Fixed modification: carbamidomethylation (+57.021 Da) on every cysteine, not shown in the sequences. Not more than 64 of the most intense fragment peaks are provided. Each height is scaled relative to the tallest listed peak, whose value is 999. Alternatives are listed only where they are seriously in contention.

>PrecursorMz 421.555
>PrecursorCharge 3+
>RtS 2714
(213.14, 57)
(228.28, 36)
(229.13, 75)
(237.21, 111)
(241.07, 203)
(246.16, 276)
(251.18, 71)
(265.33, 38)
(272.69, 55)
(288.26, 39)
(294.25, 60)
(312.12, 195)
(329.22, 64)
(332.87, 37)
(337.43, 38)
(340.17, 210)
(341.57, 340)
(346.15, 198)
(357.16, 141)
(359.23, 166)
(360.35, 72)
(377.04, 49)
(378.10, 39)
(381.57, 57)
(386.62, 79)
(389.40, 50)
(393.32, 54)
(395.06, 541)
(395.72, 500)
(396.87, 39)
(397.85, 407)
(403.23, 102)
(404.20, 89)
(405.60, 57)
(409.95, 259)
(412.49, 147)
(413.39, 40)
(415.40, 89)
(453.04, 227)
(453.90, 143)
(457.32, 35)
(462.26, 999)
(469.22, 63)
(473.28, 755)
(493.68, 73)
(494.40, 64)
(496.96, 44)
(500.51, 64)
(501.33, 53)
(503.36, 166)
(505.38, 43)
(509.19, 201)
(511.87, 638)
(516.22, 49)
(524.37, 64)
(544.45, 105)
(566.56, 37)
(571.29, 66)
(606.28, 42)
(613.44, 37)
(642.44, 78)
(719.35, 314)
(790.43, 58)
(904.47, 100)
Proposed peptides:
1. EE(-h2o)VEHIANLAR - 45%
2. E(-h2o)EVEHIANLAR - 45%
Too few site-determining ions to place the modification firmly.
Source protein: Aspartyl/glutamyl-tRNA(Asn/Gln) amidotransferase subunit C (gatC, A6QIC9)
Location: 7-17
Neutral mass: 1261.643 Da
Peaks accounted for under the best match:
| m/z | ion |
|---|---|
| 213.14 | a2 |
| 229.13 | y2-NH3 |
| 237.21 | y4++ |
| 241.07 | b2 |
| 246.16 | y2 |
| 272.69 | y5++ |
| 312.12 | a3 |
| 329.22 | y6++ |
| 340.17 | b3 |
| 341.57 | y9+++ |
| 359.23 | y3 |
| 395.72 | b7++ |
| 397.85 | y7++ |
| 453.04 | b8++ |
| 462.26 | y8++ |
| 469.22 | b4 |
| 473.28 | y4 |
| 509.19 | b9++ |
| 511.87 | y9++ |
| 544.45 | y5 |
| 606.28 | b5 |
| 719.35 | b6 |
| 790.43 | b7 |
| 904.47 | b8 |

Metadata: Sample species: Staphylococcus aureus subsp. aureus str. Newman. Enzyme: trypsin. Fragmentation type: CID. MS2 resolution: low (0.5 m/z tolerance).